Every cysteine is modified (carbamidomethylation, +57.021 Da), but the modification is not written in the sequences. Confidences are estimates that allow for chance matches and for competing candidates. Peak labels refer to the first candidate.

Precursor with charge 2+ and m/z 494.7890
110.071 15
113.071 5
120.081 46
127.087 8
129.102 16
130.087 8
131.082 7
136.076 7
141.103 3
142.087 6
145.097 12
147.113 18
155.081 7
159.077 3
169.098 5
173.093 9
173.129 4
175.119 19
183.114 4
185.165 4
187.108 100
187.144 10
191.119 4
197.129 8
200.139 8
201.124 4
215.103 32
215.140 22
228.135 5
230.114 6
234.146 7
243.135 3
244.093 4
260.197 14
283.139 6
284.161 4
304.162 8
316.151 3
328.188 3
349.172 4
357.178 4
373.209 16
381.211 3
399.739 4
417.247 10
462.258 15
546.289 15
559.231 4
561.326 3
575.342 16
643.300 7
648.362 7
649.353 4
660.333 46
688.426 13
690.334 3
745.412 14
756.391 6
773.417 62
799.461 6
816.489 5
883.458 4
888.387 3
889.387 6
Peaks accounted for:
147.113: y1 +K
260.197: y2 +L
462.258: y4 +SD
575.342: y5 +L
688.426: y6 +I
816.489: y7 +Q
173.093: b2 +AT
129.102: y1-H2O
130.087: y1-NH3
799.461: y7-NH3
399.739: y7-H2O++
155.081: b2-H2O
283.139: b3-H2O
145.097: a2
Ranked matches:
1) ATQILSDLK [0.99]
Mods: none
Calculated monoisotopic mass: 987.5601 Da
Bonds covered: 6 of 8
Observed mass: 987.563 Da

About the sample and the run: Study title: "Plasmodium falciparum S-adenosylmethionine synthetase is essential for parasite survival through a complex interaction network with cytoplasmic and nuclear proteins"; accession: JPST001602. Recorded for this sample: organism: Plasmodium falciparum; strain: NF54; extract: streptavidin pull-down of biotinylated proteins; method: nanoLC-MS/MS Orbitrap Exploris 480 DDA positive mode. Peptides were generated by digestion with trypsin. Fragmentation was carried out by HCD.